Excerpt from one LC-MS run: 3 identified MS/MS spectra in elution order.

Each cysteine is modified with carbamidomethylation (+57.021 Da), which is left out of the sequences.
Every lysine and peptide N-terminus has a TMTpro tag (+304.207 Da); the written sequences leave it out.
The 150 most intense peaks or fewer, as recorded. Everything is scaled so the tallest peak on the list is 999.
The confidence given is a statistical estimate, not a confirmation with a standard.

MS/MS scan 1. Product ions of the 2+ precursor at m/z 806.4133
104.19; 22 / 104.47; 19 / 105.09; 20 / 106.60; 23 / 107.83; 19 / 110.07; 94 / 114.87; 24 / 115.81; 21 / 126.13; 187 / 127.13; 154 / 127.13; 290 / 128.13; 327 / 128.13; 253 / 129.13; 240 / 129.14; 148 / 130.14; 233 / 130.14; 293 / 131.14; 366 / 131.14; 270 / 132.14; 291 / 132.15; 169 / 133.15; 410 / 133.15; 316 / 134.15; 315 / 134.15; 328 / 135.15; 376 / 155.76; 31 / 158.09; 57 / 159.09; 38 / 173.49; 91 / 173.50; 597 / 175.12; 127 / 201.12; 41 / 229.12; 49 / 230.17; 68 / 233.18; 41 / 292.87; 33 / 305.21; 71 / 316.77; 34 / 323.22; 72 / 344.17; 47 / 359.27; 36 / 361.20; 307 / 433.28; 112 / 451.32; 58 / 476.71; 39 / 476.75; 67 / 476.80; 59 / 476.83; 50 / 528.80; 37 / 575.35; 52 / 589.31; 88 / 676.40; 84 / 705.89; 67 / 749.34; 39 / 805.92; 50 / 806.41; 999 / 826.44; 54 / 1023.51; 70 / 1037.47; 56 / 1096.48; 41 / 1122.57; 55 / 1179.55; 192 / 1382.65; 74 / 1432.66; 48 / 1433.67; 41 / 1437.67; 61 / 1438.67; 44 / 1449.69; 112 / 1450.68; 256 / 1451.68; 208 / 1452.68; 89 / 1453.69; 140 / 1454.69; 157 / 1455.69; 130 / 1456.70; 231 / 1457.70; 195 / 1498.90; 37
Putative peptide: QAATMSEVEWR, probability 99%
Modifications: only the fixed ones; Chemical formula: C63[13C]7H111N17[15N]2O22S; Cleavages seen: 7 of 10; Protein's organism: Mus musculus; Precursor neutral mass: 1610.812 Da; Order not shown by the fragments: M5-E7
Fragment ions: 175.12 (y1) | 361.20 (y2) | 589.31 (y4) | 1037.47 (y8) | 1179.55 (y10) | 433.28 (b1) | 575.35 (b3) | 676.40 (b4) | 1023.51 (b7) | 1122.57 (b8) | 158.09 (y1-NH3) | 344.17 (y2-NH3) | 806.41 (prec²⁺) | 159.09 (immonium W) | 305.21 (intact tag) | 126.13 (tag reporter) | 127.13 (tag reporter) | 127.13 (tag reporter) | 128.13 (tag reporter) | 128.13 (tag reporter) | 129.13 (tag reporter) | 129.14 (tag reporter) | 130.14 (tag reporter) | 130.14 (tag reporter) | 131.14 (tag reporter) | 131.14 (tag reporter) | 132.14 (tag reporter) | 132.15 (tag reporter) | 133.15 (tag reporter) | 133.15 (tag reporter) | 134.15 (tag reporter) | 134.15 (tag reporter) | 135.15 (tag reporter)

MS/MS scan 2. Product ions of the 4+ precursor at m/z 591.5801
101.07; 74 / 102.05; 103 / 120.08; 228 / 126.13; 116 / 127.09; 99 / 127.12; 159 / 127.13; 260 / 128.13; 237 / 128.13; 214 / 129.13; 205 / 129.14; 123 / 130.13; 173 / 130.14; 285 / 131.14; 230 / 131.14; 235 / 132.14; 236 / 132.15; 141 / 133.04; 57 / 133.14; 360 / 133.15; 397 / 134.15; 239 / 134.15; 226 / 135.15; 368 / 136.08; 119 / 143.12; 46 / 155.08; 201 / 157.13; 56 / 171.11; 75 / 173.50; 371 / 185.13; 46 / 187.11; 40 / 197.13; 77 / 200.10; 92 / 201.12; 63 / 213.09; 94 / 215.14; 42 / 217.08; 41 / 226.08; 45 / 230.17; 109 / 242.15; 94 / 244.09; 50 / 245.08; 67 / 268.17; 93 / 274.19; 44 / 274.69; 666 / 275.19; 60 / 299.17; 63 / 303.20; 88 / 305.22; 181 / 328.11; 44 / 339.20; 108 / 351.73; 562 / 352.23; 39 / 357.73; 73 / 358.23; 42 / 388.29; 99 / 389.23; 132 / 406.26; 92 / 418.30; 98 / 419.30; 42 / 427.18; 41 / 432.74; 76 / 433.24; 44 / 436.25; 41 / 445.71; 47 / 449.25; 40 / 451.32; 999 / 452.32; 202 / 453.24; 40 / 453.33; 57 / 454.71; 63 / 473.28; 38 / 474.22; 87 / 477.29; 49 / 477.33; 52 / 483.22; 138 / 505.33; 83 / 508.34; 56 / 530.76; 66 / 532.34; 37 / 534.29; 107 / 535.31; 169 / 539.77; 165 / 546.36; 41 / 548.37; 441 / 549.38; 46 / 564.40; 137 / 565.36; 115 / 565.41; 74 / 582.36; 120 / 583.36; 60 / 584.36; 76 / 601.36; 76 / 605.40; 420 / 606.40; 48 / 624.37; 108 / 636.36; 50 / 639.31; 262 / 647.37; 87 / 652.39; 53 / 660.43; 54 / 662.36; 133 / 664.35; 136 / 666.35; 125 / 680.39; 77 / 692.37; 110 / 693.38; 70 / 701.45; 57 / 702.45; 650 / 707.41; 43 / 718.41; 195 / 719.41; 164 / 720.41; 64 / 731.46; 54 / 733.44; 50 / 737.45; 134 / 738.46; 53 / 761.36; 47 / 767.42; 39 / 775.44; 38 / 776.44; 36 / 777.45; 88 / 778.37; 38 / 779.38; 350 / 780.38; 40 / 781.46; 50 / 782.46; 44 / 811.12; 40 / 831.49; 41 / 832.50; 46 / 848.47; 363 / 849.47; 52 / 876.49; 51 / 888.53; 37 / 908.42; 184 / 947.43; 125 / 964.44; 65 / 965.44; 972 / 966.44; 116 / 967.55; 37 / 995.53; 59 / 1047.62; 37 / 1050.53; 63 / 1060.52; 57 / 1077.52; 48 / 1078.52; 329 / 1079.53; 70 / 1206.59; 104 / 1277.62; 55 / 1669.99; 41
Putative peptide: TEEDEGLQAALTVPGPK, probability 99%
Modifications: only the fixed ones; Chemical formula: C91[13C]14H173N21[15N]4O35; Cleavages seen: 13 of 16; Protein's organism: Mus musculus; Precursor neutral mass: 2362.291 Da; Order not shown by the fragments: A10-V13
Fragment ions: 451.32 (y1) | 548.37 (y2) | 274.69 (y2²⁺) | 605.40 (y3) | 303.20 (y3²⁺) | 702.45 (y4) | 351.73 (y4²⁺) | 406.26 (b1) | 535.31 (b2) | 664.35 (b3) | 779.38 (b4) | 908.42 (b5) | 965.44 (b6) | 1078.52 (b7) | 1206.59 (b8) | 1277.62 (b9) | 761.36 (b4-H2O) | 947.43 (b6-H2O) | 1060.52 (b7-H2O) | 1050.53 (a7) | 127.09 (internal PG-CO) | 143.12 (internal GL-CO) | 155.08 (internal PG) | 157.13 (internal AL-CO) | 171.11 (internal GL) | 185.13 (internal AL) | 197.13 (internal VP) | 200.10 (internal QA) | 201.12 (internal TV) | 215.14 (internal LT) | 217.08 (internal ED-CO) | 242.15 (internal LQ) | 245.08 (internal ED) | 299.17 (internal GLQ) | 101.07 (immonium Q) | 102.05 (immonium E) | 305.22 (intact tag) | 126.13 (tag reporter) | 127.12 (tag reporter) | 127.13 (tag reporter) | 128.13 (tag reporter) | 128.13 (tag reporter) | 129.13 (tag reporter) | 129.14 (tag reporter) | 130.13 (tag reporter) | 130.14 (tag reporter) | 131.14 (tag reporter) | 131.14 (tag reporter) | 132.14 (tag reporter) | 132.15 (tag reporter) | 133.14 (tag reporter) | 133.15 (tag reporter) | 134.15 (tag reporter) | 134.15 (tag reporter) | 135.15 (tag reporter) | 275.19 (y2²⁺+i) | 352.23 (y4²⁺+i) | 452.32 (y1+i) | 453.33 (y1+2i) | 549.38 (y2+i) | 606.40 (y3+i) | 780.38 (b4+i) | 966.44 (b6+i) | 1079.53 (b7+i)

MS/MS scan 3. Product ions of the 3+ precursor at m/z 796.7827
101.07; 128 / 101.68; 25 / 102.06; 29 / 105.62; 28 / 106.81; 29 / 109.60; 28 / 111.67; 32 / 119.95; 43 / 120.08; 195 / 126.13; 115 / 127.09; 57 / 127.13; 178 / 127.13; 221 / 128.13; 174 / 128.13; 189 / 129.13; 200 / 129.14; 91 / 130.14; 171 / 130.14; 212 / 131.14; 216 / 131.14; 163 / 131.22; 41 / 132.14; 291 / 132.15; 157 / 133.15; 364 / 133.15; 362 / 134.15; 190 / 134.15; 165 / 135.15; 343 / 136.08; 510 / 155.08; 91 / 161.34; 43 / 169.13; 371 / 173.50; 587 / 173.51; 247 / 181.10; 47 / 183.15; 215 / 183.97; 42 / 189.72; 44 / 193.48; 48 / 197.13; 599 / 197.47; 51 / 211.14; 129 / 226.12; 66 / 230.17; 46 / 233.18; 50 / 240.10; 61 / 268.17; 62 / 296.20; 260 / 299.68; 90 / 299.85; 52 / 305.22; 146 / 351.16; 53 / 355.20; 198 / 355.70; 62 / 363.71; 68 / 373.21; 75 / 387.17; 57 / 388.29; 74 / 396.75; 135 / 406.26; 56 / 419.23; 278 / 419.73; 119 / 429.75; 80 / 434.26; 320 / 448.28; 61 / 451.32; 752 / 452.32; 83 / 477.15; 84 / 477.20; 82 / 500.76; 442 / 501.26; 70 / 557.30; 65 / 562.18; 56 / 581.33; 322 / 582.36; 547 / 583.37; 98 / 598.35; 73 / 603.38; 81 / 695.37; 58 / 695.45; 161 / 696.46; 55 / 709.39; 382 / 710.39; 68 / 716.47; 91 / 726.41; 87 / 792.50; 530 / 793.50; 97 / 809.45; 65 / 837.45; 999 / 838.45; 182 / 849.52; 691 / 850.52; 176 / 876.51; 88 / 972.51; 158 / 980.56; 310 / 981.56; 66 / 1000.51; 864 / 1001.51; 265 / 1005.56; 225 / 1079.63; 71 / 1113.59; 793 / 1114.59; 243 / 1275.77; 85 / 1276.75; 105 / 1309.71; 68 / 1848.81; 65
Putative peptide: EFQQYLPVVMGPLMK, probability 99%
Modifications: only the fixed ones; Chemical formula: C99[13C]14H180N20[15N]4O27S2; Cleavages seen: 13 of 14; Protein's organism: Mus musculus; Precursor neutral mass: 2387.326 Da; Order not shown by the fragments: P7-V8
Fragment ions: 451.32 (y1) | 582.36 (y2) | 695.45 (y3) | 792.50 (y4) | 396.75 (y4²⁺) | 849.52 (y5) | 980.56 (y6) | 1079.63 (y7) | 434.26 (b1) | 581.33 (b2) | 709.39 (b3) | 837.45 (b4) | 1000.51 (b5) | 1113.59 (b6) | 1309.71 (b8) | 406.26 (a1) | 809.45 (a4) | 972.51 (a5) | 127.09 (internal GP-CO) | 155.08 (internal GP) | 169.13 (internal PV-CO) | 183.15 (internal LP-CO) | 197.13 (internal PV) | 211.14 (internal LP) | 268.17 (internal GPL) | 296.20 (internal PVV) | 101.07 (immonium Q) | 102.06 (immonium E) | 120.08 (immonium F) | 136.08 (immonium Y) | 305.22 (intact tag) | 126.13 (tag reporter) | 127.13 (tag reporter) | 127.13 (tag reporter) | 128.13 (tag reporter) | 128.13 (tag reporter) | 129.13 (tag reporter) | 129.14 (tag reporter) | 130.14 (tag reporter) | 130.14 (tag reporter) | 131.14 (tag reporter) | 131.14 (tag reporter) | 132.14 (tag reporter) | 132.15 (tag reporter) | 133.15 (tag reporter) | 133.15 (tag reporter) | 134.15 (tag reporter) | 134.15 (tag reporter) | 135.15 (tag reporter) | 452.32 (y1+i) | 583.37 (y2+i) | 696.46 (y3+i) | 710.39 (b3+i) | 793.50 (y4+i) | 838.45 (b4+i) | 850.52 (y5+i) | 981.56 (y6+i) | 1001.51 (b5+i) | 1114.59 (b6+i)

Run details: The biological material was derived from Mus musculus. For digestion, trypsin was used. Mass spectrometer: Orbitrap Fusion. Fragmentation method: HCD.